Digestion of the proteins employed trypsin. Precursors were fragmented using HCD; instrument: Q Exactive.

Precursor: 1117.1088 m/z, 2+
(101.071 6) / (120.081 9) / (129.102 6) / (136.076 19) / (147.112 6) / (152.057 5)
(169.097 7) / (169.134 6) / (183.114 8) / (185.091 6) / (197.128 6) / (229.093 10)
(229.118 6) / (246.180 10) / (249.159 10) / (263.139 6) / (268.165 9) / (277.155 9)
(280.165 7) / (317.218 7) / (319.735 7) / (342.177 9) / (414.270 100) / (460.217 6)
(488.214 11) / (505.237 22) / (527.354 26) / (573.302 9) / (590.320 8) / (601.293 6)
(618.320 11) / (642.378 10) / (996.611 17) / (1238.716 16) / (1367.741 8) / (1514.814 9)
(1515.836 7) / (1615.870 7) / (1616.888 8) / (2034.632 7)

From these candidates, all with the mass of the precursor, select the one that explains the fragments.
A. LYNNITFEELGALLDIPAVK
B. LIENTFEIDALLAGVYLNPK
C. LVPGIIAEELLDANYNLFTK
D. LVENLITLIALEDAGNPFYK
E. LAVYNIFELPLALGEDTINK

Option: A; peptide: LYNNITFEELGALLDIPAVK. Series b and y, matched ions: 12 for A, 2 for B, 1 for C, 1 for D and 2 for E.

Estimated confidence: very high
Annotated peaks: 120.081: imm F, 129.102: y1-H2O, 136.076: imm Y, 147.112: y1, 169.097: internal PA, 229.093: internal NN, 229.118: internal LD, 246.180: y2, 249.159: a2, 268.165: internal PAV, 277.155: b2, 317.218: y3, 342.177: internal NNI, 414.270: y4, 488.214: b4-NH3, 505.237: b4, 527.354: y5, 601.293: b5-NH3, 618.320: b5, 642.378: y6, 996.611: y10, 1238.716: y12, 1514.814: y14, 1615.870: y15